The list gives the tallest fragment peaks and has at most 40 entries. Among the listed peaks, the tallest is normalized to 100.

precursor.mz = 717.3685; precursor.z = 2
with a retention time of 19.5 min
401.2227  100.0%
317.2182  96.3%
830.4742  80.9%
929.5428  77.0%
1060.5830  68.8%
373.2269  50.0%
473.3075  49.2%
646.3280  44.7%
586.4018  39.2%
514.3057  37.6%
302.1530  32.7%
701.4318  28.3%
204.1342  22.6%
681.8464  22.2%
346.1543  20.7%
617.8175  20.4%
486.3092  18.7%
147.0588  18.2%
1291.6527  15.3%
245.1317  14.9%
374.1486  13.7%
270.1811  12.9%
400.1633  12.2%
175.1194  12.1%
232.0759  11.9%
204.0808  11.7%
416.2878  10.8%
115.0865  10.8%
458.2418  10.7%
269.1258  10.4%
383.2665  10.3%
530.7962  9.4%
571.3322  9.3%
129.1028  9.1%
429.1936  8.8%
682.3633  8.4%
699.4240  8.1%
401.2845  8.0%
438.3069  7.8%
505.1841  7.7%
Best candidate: AAGC[+71.0371]MVEDGKILR [probable, 90%]
Modifications: propionamide on C4; Chemical formula: C59H104N18O19S2; Monoisotopic mass: 1432.7167 Da; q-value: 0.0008; Protein: Translation initiation factor IF-2 (infB, B2UQQ3); Position in protein: 606-618; Organism: Akkermansia muciniphila; Measured neutral mass: 1432.722 Da
Interpreted peaks:
y7: 830.4742
y8: 929.5428
y9: 1060.5830
y11++: 646.3280
y5: 586.4018
y6: 701.4318
y12++: 681.8464
a4: 346.1543
y10++: 617.8175
y11: 1291.6527
b4: 374.1486
y1: 175.1194
internal GC[+71.0371]: 232.0759
internal GC[+71.0371]-CO: 204.0808
a2: 115.0865
y9++: 530.7962
y3: 401.2845
b5: 505.1841

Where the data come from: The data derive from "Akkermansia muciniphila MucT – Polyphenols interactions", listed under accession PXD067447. The sample was taken from Akkermansia muciniphila ATCC BAA-835. Protein cleavage by trypsin. The spectra come from Orbitrap Exploris 480, and fragmentation was by HCD.